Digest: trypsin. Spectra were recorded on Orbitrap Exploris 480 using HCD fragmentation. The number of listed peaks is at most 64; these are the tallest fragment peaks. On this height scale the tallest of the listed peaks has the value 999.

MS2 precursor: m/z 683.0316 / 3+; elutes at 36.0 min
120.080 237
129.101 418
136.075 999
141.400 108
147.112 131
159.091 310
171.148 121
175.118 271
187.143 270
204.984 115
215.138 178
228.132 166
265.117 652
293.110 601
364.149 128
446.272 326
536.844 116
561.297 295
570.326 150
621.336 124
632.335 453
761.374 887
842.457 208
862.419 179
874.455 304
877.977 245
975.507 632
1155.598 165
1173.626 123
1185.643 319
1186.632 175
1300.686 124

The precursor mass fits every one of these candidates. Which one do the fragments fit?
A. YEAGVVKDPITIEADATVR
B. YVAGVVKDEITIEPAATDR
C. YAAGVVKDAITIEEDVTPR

YEAGVVKDPITIEADATVR, candidate A.

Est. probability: 99%
Peak annotations: immonium Y at 136.075, y1 at 175.118, int IT-CO at 187.143, int IT at 215.138, int AGV at 228.132, a2 at 265.117, b2 at 293.110, b3 at 364.149, y4 at 446.272, y5 at 561.297, y6 at 632.335, y7 at 761.374, y16 2+ at 842.457, b8 at 862.419, y8 at 874.455, y17 2+ at 877.977, y9 at 975.507, b11-H2O at 1155.598, b11 at 1173.626, y11 at 1185.643, y12 at 1300.686